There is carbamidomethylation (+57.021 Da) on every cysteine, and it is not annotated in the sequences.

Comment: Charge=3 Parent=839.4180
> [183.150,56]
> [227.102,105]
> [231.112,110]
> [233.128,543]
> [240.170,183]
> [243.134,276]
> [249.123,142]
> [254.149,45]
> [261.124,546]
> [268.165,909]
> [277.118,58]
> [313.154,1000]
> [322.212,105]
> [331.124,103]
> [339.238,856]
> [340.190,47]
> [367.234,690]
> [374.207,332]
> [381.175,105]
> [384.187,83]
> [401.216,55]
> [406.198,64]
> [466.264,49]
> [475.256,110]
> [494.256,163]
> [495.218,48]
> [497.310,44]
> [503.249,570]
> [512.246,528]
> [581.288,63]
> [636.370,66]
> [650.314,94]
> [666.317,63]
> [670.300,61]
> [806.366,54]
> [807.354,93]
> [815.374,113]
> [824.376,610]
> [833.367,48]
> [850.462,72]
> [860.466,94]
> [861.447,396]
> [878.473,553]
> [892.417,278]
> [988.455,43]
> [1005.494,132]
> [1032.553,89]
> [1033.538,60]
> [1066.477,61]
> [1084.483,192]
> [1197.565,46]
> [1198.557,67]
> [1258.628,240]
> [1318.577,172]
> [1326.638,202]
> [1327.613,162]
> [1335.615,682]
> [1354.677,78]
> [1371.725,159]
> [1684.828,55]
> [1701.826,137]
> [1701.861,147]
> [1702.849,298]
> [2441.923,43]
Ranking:
  GPLVPTANQPGPEISNEPYLEFF (good)
Modifications: none
Theoretical neutral mass: 2515.2271 Da
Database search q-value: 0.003
Protein: tripeptidyl-peptidase II (SMACR_08129, A0A8S8ZGP7)
Residues: 304-326
Protein's organism: Sordaria macrospora
Observed mass: 2515.232 Da
Specificity: one end was not made by the enzyme
Annotated peaks:
a(3)	240.170
b(3)	268.165
y(2)	313.154
internal SNE	331.124
a(4)	339.238
b(4)	367.234
internal PYL	374.207
internal PGPE	381.175
internal PTAN	384.187
internal YLE	406.198
internal EPYL	503.249
internal PTANQ	512.246
b(7)	636.370
internal PYLEF	650.314
internal PEISNE	670.300
b(9)-H2O	860.466
b(9)-NH3	861.447
b(9)	878.473
b(11)	1032.553
parent++	1258.628
b(14)	1371.725
b(17)-NH3	1684.828

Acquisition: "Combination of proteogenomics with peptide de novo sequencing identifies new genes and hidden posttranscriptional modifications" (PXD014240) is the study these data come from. The sample originates from Sordaria macrospora. Sample details: strain: R19027 (wild type); genotype: wild type; genome: PRJNA391581; material: mycelium; time: 7 days; medium: BMM liquid medium; method: trypsin digestion, pH 8. The proteins had been digested by trypsin.